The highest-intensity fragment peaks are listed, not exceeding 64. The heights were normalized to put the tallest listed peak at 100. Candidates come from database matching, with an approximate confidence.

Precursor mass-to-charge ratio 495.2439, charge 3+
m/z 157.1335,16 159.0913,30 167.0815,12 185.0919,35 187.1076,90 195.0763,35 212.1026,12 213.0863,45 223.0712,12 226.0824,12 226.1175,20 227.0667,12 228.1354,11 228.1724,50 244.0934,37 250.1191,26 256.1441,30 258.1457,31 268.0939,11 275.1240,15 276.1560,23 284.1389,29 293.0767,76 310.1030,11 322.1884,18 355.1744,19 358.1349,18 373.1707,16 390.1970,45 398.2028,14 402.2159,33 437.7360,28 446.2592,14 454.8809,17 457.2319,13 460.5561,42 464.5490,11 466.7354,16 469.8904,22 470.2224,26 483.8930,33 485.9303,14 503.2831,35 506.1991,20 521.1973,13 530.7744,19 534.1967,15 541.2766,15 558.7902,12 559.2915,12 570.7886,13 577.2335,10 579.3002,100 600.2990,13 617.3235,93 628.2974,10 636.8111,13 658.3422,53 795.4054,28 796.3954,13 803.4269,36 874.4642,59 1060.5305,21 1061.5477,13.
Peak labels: y(2) = 276.1560, y(3) = 390.1970, y(4) = 503.2831, y(5) = 617.3235, y(6) = 803.4269, y(6) 2+ = 402.2159, y(7) = 874.4642, y(7) 2+ = 437.7360, y(8) = 1060.5305, y(8) 2+ = 530.7744, y(9) 2+ = 579.3002, y(10) 2+ = 636.8111, y(11) 3+ = 457.2319, b(2) = 212.1026, y(2)-H2O = 258.1457, y(3)-NH3 = 373.1707, y(5)-NH3 = 600.2990, y(9)-NH3 2+ = 570.7886, y(10)-NH3 2+ = 628.2974, b(2)-NH3 = 195.0763, b(3)-NH3 = 310.1030, int. PWA = 355.1744, int. PWAK[Carboxymethyl] = 541.2766, imm(W) = 159.0913
Best match: NPDPWAK[Carboxymethyl]NLNEK (medium)
Measured neutral mass: 1482.710 Da

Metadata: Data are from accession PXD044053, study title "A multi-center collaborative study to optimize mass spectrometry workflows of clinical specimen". Species sampled: Homo sapiens. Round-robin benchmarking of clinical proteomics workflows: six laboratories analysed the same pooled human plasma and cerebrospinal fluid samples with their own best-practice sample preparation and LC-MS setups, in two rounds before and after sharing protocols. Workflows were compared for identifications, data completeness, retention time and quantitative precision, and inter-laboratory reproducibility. Cleaved with trypsin. How were the ions fragmented? By HCD.